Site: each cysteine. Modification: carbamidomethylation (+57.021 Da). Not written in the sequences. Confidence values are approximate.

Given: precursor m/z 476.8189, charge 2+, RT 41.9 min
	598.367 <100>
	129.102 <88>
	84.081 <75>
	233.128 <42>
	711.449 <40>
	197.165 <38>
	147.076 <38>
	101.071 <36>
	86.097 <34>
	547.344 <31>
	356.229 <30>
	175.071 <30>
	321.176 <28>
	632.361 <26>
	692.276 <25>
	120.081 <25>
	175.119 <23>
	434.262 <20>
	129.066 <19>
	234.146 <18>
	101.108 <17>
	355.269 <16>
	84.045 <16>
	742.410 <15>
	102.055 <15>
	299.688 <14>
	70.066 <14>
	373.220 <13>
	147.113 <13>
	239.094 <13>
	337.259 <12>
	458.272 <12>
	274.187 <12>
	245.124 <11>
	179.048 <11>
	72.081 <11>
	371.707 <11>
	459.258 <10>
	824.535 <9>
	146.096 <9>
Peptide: KILPKPTR
Probability: 99%
Alternatives: nothing close
Explained intensity: 39% | Bond coverage: 5 of 7 | Measured neutral mass: 951.623 Da
Assigned peaks:
ion	m/z
y1	175.119
y3	373.220
y5	598.367
y5(2+)	299.688
y6	711.449
y6(2+)	356.229
y7	824.535
b3	355.269
b3-H2O	337.259
a1	101.108
immonium P	70.066
immonium K-NH3	84.081
immonium L/I	86.097

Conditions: Taxonomy: Drosophila melanogaster. Recorded for this sample: material: whole larvae lysate; extract: anti-Myc immunoprecipitation. For digestion, trypsin was used. Instrument of acquisition: Q Exactive.